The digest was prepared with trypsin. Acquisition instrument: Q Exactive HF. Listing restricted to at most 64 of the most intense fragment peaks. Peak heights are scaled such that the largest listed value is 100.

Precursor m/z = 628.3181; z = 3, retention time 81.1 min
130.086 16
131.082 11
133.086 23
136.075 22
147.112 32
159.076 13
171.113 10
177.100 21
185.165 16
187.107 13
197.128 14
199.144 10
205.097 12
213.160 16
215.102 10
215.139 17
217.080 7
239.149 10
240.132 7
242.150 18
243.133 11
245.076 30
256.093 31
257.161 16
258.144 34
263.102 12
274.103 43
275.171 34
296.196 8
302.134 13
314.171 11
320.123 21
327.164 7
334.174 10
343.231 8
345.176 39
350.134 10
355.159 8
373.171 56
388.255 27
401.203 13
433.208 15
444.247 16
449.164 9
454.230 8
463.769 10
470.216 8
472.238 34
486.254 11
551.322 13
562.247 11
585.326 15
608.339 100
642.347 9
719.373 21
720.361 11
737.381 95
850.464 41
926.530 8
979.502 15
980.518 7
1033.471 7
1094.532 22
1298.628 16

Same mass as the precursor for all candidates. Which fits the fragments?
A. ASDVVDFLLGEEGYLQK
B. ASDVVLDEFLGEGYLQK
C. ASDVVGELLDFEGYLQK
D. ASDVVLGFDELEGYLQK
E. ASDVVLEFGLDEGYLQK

Answer: D
The matched b and y ions number 10 for A, 12 for B, 10 for C, 17 for D and 12 for E.

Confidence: 99%
What each peak is:
y1-17 130.086
a2 131.082
imm. Y 136.075
y1 147.112
b2 159.076
int(LG) 171.113
int(GF-28) 177.100
int(VL-28) 185.165
int(DV-28) 187.107
int(VV) 199.144
int(GF) 205.097
int(VL) 213.160
int(DV) 215.102
int(EL-28) 215.139
int(DE-28) 217.080
int(LQ) 242.150
int(EL) 243.133
int(DE) 245.076
b3-18 256.093
y2-18 257.161
y2-17 258.144
int(FD) 263.102
b3 274.103
y2 275.171
int(SDV) 302.134
int(DVV) 314.171
int(GFD) 320.123
int(GYL) 334.174
a4 345.176
int(EGY) 350.134
b4-18 355.159
b4 373.171
y3 388.255
int(SDVV) 401.203
int(LGFD) 433.208
a5 444.247
int(GFDE) 449.164
b5-18 454.230
b5 472.238
y4 551.322
b6 585.326
y5 608.339
b7 642.347
y6-18 719.373
y6-17 720.361
y6 737.381
y7 850.464
y8 979.502
b10 1033.471
y9 1094.532
y11 1298.628